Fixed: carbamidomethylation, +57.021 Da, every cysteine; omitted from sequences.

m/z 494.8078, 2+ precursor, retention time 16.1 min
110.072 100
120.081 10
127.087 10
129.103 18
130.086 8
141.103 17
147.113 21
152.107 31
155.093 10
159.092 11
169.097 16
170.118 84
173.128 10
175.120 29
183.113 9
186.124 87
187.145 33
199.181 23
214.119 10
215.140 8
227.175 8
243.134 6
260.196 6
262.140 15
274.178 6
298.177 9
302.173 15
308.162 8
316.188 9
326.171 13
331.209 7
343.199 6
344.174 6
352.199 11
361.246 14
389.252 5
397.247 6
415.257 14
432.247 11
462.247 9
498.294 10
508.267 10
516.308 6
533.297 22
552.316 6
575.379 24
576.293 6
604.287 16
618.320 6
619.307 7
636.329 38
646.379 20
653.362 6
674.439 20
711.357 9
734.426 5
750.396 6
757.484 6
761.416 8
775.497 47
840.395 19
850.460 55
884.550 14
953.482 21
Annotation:
147.113 y1 +K
260.196 y2 +I
361.246 y3 +T
575.379 y4 +K[+86.0368]
674.439 y5 +V
775.497 y6 +T
214.119 b2 +NV
129.103 y1-H2O
130.086 y1-NH3
757.484 y6-H2O
186.124 a2
397.247 internal TVK[+86.0368]-H2O
415.257 internal TVK[+86.0368]
516.308 internal TVK[+86.0368]T
Top hit: NVTVK[+86.0368]TIK, high
Monoisotopic mass: 987.5964 Da
Precursor mass error: +4.6 ppm
Intensity explained: 26%
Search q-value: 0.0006
Species: Mus musculus
Order not fixed by the main ion series: N1-V2

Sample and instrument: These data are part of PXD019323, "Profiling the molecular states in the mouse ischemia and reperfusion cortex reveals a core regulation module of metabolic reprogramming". The biological source of the sample is Mus musculus. Enzymatic digestion was performed using trypsin. Peptides were fragmented with HCD and the spectra were recorded on Q Exactive Plus.